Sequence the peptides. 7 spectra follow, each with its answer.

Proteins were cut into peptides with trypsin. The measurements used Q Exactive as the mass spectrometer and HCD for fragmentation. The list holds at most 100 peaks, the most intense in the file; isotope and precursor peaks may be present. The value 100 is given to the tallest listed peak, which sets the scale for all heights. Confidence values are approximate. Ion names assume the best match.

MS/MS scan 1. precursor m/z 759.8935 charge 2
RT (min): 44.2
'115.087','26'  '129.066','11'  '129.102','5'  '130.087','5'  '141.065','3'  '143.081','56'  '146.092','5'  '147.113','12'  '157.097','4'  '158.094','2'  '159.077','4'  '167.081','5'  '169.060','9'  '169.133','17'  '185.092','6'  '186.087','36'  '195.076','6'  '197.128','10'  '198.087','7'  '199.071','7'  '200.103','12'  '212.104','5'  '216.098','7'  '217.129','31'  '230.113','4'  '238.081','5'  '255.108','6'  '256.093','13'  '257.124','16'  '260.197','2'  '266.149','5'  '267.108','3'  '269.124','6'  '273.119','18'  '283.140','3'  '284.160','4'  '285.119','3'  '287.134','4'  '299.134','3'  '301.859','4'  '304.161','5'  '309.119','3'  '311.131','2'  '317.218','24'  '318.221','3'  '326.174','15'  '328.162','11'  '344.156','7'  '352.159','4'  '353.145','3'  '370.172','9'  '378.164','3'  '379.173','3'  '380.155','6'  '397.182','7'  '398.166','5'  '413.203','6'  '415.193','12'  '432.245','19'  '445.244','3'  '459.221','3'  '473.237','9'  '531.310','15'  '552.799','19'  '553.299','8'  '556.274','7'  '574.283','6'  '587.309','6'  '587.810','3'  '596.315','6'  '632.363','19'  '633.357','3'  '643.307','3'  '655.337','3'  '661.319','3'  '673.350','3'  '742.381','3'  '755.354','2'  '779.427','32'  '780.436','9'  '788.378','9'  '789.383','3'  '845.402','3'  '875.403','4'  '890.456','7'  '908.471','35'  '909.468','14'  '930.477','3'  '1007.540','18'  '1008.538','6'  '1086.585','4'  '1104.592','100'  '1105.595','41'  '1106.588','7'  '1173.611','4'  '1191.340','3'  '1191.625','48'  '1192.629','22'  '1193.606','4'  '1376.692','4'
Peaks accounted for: 147.113 y_1 +K, 260.197 y_2 +L, 317.218 y_3 +G, 432.245 y_4 +D, 531.310 y_5 +V, 632.363 y_6 +T, 779.427 y_7 +F, 908.471 y_8 +E, 1007.540 y_9 +V, 1104.592 y_10 +P, 552.799 y_10++, 1191.625 y_11 +S, 596.315 y_11++, 1376.692 y_13 +GQ, 143.081 b_2 +AA, 200.103 b_3 +G, 328.162 b_4 +Q, 415.193 b_5 +S, 129.102 y_1-H2O, 130.087 y_1-NH3, 890.456 y_8-H2O, 1086.585 y_10-H2O, 1173.611 y_11-H2O, 587.309 y_11-H2O++, 311.131 b_4-NH3, 397.182 b_5-H2O, 398.166 b_5-NH3, 115.087 a_2, 129.066 int AG, 157.097 int SP-CO, 158.094 int GQ-CO, 167.081 int SP-H2O, 169.133 int PV-CO, 185.092 int SP, 186.087 int GQ, 197.128 int PV, 198.087 int QS-H2O, 216.098 int QS, 255.108 int GQS-H2O, 257.124 int AGQ, 266.149 int SPV-H2O, 273.119 int GQS, 284.160 int SPV, 344.156 int AGQS, 370.172 int GQSP, 378.164 int EFT, 413.203 int SPVE, 473.237 int PVEF, 574.283 int PVEFT, 673.350 int PVEFTV, 318.221 y_3 M+1, 553.299 y_10++ M+1, 587.810 y_11-H2O++ M+1, 780.436 y_7 M+1, 909.468 y_8 M+1, 1008.538 y_9 M+1, 1105.595 y_10 M+1, 1192.629 y_11 M+1
Leading candidate: AAGQSPVEFTVDGLK - almost certain
Mods: none; Calculated monoisotopic mass: 1517.7726 Da; Share of listed intensity explained: 78%

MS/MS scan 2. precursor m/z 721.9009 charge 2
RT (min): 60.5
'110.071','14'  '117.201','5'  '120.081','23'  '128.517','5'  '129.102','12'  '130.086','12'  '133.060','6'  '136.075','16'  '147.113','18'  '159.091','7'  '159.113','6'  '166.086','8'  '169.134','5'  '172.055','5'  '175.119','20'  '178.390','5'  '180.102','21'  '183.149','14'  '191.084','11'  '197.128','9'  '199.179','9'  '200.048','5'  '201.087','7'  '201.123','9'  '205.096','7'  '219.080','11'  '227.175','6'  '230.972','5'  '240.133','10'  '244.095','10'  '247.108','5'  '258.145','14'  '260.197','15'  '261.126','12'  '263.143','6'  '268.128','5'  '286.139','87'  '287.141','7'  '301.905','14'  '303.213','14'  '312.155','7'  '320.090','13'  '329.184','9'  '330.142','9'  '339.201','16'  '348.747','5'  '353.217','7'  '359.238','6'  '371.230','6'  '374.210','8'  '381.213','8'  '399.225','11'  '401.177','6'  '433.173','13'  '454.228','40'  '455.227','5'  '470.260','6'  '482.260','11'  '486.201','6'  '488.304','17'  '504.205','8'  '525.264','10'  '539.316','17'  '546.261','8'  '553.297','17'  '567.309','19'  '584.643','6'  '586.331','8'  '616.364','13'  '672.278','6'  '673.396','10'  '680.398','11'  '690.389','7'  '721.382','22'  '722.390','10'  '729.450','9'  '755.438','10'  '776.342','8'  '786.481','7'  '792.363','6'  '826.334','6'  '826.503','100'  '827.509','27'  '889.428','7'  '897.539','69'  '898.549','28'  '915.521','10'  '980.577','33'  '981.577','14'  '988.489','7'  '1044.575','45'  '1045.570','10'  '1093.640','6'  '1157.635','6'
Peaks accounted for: 147.113 y_1 +K, 260.197 y_2 +L, 488.304 y_4 +DI, 616.364 y_5 +Q, 729.450 y_6 +L, 826.503 y_7 +P, 897.539 y_8 +A, 1044.575 y_9 +M[Oxidation], 286.139 b_3 +GDL, 399.225 b_4 +L, 546.261 b_5 +M[Oxidation], 129.102 y_1-H2O, 130.086 y_1-NH3, 980.577 y_9-CH4SO, 268.128 b_3-H2O, 381.213 b_4-H2O, 482.260 b_5-CH4SO, 553.297 b_6-CH4SO, 258.145 a_3, 371.230 a_4, 339.201 int PLQ, 374.210 int LLM[Oxidation], 454.228 int PLQD, 470.260 int LQDI, 680.398 int PLQDIL, 287.141 b_3 M+1, 455.227 int PLQD M+1, 827.509 y_7 M+1, 898.549 y_8 M+1, 981.577 y_9-CH4SO M+1, 1045.570 y_9 M+1
Leading candidate: GDLLM[Oxidation]APLQDILK - almost certain
Mods: oxidation on M5; Calculated monoisotopic mass: 1441.7851 Da; Share of listed intensity explained: 54%

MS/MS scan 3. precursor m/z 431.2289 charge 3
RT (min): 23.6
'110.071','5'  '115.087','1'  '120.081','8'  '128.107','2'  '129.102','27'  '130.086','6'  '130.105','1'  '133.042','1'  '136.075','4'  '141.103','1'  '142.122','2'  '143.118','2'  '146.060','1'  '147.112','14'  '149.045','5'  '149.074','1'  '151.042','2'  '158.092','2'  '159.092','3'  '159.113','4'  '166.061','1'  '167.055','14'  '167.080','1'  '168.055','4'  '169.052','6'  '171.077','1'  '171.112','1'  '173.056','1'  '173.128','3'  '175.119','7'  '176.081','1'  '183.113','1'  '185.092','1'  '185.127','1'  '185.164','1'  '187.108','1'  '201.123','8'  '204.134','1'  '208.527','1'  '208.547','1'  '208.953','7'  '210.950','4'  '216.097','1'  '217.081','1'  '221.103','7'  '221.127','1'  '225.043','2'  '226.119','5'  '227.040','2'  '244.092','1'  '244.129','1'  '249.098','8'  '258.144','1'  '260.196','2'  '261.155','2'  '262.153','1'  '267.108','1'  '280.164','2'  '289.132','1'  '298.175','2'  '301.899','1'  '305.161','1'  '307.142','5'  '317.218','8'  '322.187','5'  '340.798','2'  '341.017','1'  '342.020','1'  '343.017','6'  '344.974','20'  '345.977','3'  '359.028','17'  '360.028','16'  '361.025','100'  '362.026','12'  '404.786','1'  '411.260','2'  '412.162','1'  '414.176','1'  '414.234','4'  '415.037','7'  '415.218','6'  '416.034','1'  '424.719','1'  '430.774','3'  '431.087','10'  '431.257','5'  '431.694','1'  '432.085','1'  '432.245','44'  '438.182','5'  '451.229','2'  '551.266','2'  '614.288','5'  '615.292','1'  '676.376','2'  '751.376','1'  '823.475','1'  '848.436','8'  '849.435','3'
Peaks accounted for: 147.112 y_1 +K, 307.142 y_2 +C[Carbamidomethyl], 438.182 y_3 +M, 551.266 y_4 +L, 751.376 y_6 +SL, 848.436 y_7 +P, 424.719 y_7++, 201.123 b_2 +VT, 129.102 y_1-H2O, 130.086 y_1-NH3, 289.132 y_2-H2O, 183.113 b_2-H2O, 173.128 a_2, 133.042 Imm-C(cam), 130.105 y_1-H2O M+1, 849.435 y_7 M+1
Leading candidate: VTDKPSLLMC[Carbamidomethyl]K - highly likely
Mods: carbamidomethylation on C10; Calculated monoisotopic mass: 1290.6676 Da; Share of listed intensity explained: 17%

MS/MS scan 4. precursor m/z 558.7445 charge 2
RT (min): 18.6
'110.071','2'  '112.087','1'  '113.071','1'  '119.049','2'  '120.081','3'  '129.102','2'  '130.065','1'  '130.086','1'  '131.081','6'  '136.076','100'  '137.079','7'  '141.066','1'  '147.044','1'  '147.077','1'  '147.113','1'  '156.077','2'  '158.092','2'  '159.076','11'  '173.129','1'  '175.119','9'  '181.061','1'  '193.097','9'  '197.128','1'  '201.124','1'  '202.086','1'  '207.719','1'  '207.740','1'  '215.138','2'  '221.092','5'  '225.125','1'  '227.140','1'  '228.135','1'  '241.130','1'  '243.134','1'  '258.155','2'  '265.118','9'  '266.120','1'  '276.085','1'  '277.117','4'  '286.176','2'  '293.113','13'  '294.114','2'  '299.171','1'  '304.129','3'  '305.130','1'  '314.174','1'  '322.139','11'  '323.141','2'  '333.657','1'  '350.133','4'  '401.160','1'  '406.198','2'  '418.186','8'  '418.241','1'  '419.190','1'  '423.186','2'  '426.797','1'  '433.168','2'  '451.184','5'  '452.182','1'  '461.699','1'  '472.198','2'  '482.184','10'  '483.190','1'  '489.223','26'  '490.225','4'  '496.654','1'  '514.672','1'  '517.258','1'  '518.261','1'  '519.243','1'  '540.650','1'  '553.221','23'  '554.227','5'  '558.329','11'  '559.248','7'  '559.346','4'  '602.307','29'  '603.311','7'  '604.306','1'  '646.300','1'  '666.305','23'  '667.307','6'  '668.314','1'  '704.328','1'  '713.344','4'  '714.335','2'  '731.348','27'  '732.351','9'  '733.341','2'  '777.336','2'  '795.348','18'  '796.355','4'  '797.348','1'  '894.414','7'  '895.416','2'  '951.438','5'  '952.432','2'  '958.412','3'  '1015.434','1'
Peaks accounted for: 175.119 y_1 +R, 482.184 y_3 +C[Carbamidomethyl]M[Oxidation], 553.221 y_4 +A, 277.117 y_4++, 666.305 y_5 +L, 333.657 y_5++, 958.412 y_7 +YE, 1015.434 y_8 +G, 159.076 b_2 +TG, 322.139 b_3 +Y, 451.184 b_4 +E, 158.092 y_1-NH3, 258.155 y_2-CH4SO, 418.186 y_3-CH4SO, 489.223 y_4-CH4SO, 602.307 y_5-CH4SO, 731.348 y_6-CH4SO, 894.414 y_7-CH4SO, 951.438 y_8-CH4SO, 141.066 b_2-H2O, 304.129 b_3-H2O, 433.168 b_4-H2O, 131.081 a_2, 423.186 a_4, 193.097 int GY-CO, 215.138 int EL-CO, 221.092 int GY, 225.125 int EL-H2O, 243.134 int EL, 265.118 int YE-CO, 293.113 int YE, 314.174 int ELA, 350.133 int GYE, 406.198 int YEL, 112.087 Imm-R-NH3, 136.076 Imm-Y, 137.079 Imm-Y M+1, 266.120 int YE-CO M+1, 294.114 int YE M+1, 305.130 b_3-H2O M+1, 323.141 b_3 M+1, 419.190 y_3-CH4SO M+1, 483.190 y_3 M+1, 490.225 y_4-CH4SO M+1, 554.227 y_4 M+1, 603.311 y_5-CH4SO M+1, 667.307 y_5 M+1, 668.314 y_5 M+2, 732.351 y_6-CH4SO M+1, 895.416 y_7-CH4SO M+1
Leading candidate: TGYELAC[Carbamidomethyl]M[Oxidation]R - almost certain
Mods: carbamidomethylation on C7 and oxidation on M8; Calculated monoisotopic mass: 1115.4740 Da; Share of listed intensity explained: 79%

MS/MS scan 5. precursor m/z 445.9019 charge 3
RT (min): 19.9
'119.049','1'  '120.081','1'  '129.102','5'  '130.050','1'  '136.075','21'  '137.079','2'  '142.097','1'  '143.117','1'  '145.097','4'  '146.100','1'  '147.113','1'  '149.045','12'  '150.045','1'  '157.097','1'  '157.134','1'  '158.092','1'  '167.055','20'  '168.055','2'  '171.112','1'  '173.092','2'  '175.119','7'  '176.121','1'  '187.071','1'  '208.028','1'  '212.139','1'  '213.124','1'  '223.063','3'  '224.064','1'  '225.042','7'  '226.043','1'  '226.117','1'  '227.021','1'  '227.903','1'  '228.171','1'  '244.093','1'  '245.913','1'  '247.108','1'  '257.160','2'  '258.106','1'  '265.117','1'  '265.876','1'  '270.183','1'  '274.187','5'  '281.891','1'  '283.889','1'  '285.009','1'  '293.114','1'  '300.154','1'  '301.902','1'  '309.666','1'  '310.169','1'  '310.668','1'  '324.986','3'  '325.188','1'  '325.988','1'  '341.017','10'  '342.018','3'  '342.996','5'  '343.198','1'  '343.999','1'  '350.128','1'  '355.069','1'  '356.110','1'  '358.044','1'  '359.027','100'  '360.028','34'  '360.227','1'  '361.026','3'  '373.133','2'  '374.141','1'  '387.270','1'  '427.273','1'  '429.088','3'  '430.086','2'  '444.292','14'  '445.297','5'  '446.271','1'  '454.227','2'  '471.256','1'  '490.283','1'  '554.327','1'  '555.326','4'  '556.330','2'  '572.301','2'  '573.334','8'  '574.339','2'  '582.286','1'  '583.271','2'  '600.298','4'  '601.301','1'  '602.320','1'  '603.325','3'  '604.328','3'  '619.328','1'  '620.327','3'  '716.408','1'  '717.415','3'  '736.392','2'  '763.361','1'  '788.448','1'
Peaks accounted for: 175.119 y_1 +R, 274.187 y_2 +V, 387.270 y_3 +I, 444.292 y_4 +G, 573.334 y_5 +E, 736.392 y_6 +Y, 228.171 b_2 +KV, 343.198 b_3 +D, 471.256 b_4 +Q, 600.298 b_5 +E, 763.361 b_6 +Y, 158.092 y_1-NH3, 257.160 y_2-NH3, 555.326 y_5-H2O, 325.188 b_3-H2O, 454.227 b_4-NH3, 582.286 b_5-H2O, 583.271 b_5-NH3, 572.301 a_5, 270.183 int GIV, 300.154 int EGI, 373.133 int DQE, 136.075 Imm-Y, 137.079 Imm-Y M+1, 176.121 y_1 M+1, 445.297 y_4 M+1, 556.330 y_5-H2O M+1, 574.339 y_5 M+1, 601.301 b_5 M+1
Leading candidate: KVDQEYEGIVR - almost certain
Mods: none; Calculated monoisotopic mass: 1334.6830 Da; Share of listed intensity explained: 26%

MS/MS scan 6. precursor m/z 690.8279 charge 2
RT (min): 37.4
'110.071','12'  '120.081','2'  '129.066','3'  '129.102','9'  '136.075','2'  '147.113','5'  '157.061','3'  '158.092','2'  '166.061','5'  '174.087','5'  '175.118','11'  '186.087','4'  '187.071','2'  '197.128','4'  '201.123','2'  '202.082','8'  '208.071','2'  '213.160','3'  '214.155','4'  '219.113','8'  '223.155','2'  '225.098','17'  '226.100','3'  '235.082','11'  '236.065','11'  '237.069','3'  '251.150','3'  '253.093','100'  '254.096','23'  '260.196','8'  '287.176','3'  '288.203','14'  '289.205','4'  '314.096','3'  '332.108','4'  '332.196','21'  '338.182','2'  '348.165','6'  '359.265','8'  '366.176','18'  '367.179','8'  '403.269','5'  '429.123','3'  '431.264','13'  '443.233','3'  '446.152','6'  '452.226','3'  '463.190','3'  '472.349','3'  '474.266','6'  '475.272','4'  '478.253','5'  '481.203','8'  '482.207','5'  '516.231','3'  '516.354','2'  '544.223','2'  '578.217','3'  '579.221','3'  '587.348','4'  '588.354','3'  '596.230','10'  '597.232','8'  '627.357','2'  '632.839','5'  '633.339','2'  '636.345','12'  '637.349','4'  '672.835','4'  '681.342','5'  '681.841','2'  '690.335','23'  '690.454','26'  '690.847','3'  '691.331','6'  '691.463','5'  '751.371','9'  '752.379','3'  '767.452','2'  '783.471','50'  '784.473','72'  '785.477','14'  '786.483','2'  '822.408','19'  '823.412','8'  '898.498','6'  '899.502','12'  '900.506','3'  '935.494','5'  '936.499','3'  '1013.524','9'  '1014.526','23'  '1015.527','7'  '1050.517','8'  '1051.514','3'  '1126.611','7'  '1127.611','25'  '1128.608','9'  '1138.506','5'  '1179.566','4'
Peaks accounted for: 175.118 y_1 +R, 338.182 y_2 +Y, 452.226 y_3 +N, 636.345 y_5 +AL, 751.371 y_6 +D, 822.408 y_7 +A, 935.494 y_8 +I, 1050.517 y_9 +D, 1179.566 y_10 +E, 202.082 b_2 +NS, 446.152 b_4 +ED, 158.092 y_1-NH3, 314.096 b_3-NH3, 429.123 b_4-NH3, 174.087 a_2, 136.075 Imm-Y, 637.349 y_5 M+1, 752.379 y_6 M+1, 823.412 y_7 M+1, 936.499 y_8 M+1, 1051.514 y_9 M+1
Leading candidate: NSEDIADALNYR - highly likely
Mods: none; Calculated monoisotopic mass: 1379.6317 Da; Share of listed intensity explained: 14%

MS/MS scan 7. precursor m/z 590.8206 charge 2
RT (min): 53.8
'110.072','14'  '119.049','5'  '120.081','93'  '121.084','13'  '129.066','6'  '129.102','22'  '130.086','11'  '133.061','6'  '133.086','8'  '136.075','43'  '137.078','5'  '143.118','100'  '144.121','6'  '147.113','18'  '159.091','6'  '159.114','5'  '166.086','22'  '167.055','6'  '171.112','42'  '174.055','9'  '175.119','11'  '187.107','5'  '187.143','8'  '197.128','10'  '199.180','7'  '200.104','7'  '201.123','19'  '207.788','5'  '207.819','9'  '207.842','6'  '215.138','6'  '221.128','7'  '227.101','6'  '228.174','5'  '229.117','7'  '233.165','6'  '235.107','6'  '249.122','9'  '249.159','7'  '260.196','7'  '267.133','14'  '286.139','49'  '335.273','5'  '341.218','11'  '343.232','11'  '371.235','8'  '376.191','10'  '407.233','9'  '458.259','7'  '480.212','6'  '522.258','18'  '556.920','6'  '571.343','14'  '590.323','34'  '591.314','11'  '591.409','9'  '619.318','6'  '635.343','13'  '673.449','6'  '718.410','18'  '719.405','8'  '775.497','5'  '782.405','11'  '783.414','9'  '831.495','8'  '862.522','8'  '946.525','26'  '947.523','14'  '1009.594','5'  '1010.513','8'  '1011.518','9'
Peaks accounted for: 147.113 y_1 +K, 260.196 y_2 +L, 407.233 y_3 +M[Oxidation], 522.258 y_4 +D, 635.343 y_5 +L, 782.405 y_6 +F, 1010.513 y_8 +DL, 171.112 b_2 +AV, 286.139 b_3 +D, 129.102 y_1-H2O, 130.086 y_1-NH3, 343.232 y_3-CH4SO, 458.259 y_4-CH4SO, 571.343 y_5-CH4SO, 718.410 y_6-CH4SO, 831.495 y_7-CH4SO, 946.525 y_8-CH4SO, 143.118 a_2, 201.123 int DL-CO, 229.117 int DL, 120.081 Imm-F, 121.084 Imm-F M+1, 144.121 a_2 M+1, 783.414 y_6 M+1, 947.523 y_8-CH4SO M+1, 1011.518 y_8 M+1
Leading candidate: AVDLFLDM[Oxidation]LK - almost certain
Mods: oxidation on M8; Calculated monoisotopic mass: 1179.6209 Da; Share of listed intensity explained: 58%